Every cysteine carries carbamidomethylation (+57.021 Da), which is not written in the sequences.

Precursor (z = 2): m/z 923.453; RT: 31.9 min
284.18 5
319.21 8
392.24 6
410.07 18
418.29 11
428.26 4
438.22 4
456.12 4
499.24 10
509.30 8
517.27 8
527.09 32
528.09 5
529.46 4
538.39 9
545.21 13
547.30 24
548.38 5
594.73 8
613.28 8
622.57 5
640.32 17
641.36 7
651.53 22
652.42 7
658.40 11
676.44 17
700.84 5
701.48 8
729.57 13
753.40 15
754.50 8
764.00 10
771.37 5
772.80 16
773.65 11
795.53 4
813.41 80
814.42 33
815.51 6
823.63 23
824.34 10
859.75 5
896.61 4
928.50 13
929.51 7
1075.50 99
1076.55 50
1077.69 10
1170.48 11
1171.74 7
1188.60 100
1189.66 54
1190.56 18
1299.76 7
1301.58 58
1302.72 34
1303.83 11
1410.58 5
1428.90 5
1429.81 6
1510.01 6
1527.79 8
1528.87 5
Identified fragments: y3+ +GSR (319.21); y4+ +V (418.29); y5+ +E (547.30); y6+ +E (676.44); y7+ +H (813.41); y8+ +D (928.50); y9+ +F (1075.50); y9++ (538.39); y10+ +L (1188.60); y10++ (594.73); y11+ +I (1301.58); y11++ (651.53); y12++ +V (700.84); y13++ +G (729.57); y14++ +S (772.80); y15++ +T (823.63); b6+ (545.21); b7+ +I (658.40); b8+ +L (771.37); b12+ (1299.76); b13+ +E (1428.90); y7-H2O+ (795.53); y14-H2O++ (764.00); b3-H2O+ (284.18); b5-H2O+ (428.26); b6-H2O+ (527.09); b7-H2O+ (640.32); b8-H2O+ (753.40); b13-H2O+ (1410.58); a6+ (517.27); b11+ or y10-H2O+ (1170.48); b6-H2O+ iso1 (528.09); y5+ iso1 (548.38); b7-H2O+ iso1 (641.36); b8-H2O+ iso1 (754.50); y7+ iso1 (814.42); y8+ iso1 (929.51); y9+ iso1 (1076.55); y10+ iso1 (1189.66); y11+ iso1 (1302.72); b13+ iso1 (1429.81)
Putative IDs: {"EATSGVILFDHEEVGSR": "firm, 99%"}
Mods: none; Molecular formula: C79H124N22O29; Explained intensity: 83%; Backbone bonds with an ion: 13 of 16; Protein: M18 family aminopeptidase (MXAN_2382, Q1D9S1); Residues: 274-290

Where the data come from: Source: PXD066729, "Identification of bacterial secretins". Cell envelopes isolated by mechanical breakage and differential centrifugation, Triton X-100 autolysis, ultracentrifugation, CsCl and sucrose gradients; nozzle-enriched fractions or SDS-PAGE bands trypsin-digested; label-free LC-MS/MS on Orbitrap Elite. Sample details: organism: Oscillatoria lutea; material: cell envelope. The peptides come from proteins digested with trypsin. The peptide ions were fragmented by CID; the mass spectrometer was LTQ Orbitrap Elite. Expect fragment mass errors of up to 0.5 m/z.